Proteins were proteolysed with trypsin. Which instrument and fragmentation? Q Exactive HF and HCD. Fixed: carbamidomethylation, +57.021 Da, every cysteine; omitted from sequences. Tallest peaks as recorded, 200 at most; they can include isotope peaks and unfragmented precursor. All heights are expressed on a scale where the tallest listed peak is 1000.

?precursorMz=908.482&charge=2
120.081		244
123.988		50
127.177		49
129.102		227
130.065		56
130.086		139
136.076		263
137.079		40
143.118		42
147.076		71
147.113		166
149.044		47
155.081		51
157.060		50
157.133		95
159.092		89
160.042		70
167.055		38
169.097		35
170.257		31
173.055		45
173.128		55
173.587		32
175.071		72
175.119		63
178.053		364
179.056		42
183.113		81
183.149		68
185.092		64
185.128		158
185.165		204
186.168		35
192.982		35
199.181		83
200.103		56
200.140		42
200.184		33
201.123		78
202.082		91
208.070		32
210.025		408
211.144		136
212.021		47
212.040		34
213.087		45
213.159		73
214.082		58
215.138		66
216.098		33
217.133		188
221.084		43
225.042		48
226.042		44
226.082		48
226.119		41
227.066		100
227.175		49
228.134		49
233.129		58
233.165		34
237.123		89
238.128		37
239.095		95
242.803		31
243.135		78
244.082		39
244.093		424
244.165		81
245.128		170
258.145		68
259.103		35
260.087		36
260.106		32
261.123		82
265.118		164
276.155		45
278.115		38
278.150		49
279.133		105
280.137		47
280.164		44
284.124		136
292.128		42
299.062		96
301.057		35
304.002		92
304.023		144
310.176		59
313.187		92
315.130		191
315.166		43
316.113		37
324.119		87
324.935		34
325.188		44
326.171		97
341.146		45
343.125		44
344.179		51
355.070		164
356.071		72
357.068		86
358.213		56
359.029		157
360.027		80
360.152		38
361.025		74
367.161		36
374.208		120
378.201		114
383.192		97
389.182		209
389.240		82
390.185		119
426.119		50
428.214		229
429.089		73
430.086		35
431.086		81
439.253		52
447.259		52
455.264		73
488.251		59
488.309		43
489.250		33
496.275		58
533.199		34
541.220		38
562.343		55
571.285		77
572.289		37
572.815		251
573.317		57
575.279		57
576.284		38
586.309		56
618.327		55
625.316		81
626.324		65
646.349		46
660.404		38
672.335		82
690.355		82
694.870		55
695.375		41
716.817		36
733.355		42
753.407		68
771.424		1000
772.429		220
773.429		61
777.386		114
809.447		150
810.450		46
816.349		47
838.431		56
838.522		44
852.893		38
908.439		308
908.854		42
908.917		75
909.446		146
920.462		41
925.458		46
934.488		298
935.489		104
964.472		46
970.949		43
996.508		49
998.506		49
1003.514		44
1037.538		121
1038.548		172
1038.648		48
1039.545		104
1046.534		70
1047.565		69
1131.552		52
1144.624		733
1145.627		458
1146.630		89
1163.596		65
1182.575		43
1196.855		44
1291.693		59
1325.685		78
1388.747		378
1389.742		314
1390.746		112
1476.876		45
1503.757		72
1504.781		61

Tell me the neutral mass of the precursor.
1814.949 Da, where the mass equals 2 times (m/z − 1.00728).

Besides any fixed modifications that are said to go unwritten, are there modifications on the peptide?
Modifications to report: none.

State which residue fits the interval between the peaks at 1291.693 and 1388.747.
Gap: 97.054 | Match: proline (P) | Residue mass: 97.053

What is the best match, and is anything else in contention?
LAQDPFPLYPGEVLEK
Confidence: 0.99

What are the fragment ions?
147.113 -> y1, 276.155 -> y2, 389.240 -> y3, 488.309 -> y4, 771.424 -> y7, 934.488 -> y8, 1047.565 -> y9, 1144.624 -> y10, 572.815 -> y10++, 1291.693 -> y11, 646.349 -> y11++, 1388.747 -> y12, 694.870 -> y12++, 185.128 -> b2, 313.187 -> b3, 428.214 -> b4, 672.335 -> b6, 129.102 -> y1-H2O, 130.086 -> y1-NH3, 258.145 -> y2-H2O, 753.407 -> y7-H2O, 1182.575 -> b11-NH3, 157.133 -> a2, 284.124 -> int PGE, 315.130 -> int AQD, 341.146 -> int QDP, 358.213 -> int FPL, 360.152 -> int DPF, 374.208 -> int PLY, 383.192 -> int PGEV, 455.264 -> int PFPL, 496.275 -> int PGEVL, 618.327 -> int PFPLY, 625.316 -> int PGEVLE, 120.081 -> imm F, 136.076 -> imm Y, 137.079 -> imm Y isotope, 573.317 -> y10++ isotope, 626.324 -> int PGEVLE isotope, 695.375 -> y12++ isotope, 772.429 -> y7 isotope, 773.429 -> y7 2nd isotope, 935.489 -> y8 isotope, 1145.627 -> y10 isotope, 1146.630 -> y10 2nd isotope, 1389.742 -> y12 isotope, 1390.746 -> y12 2nd isotope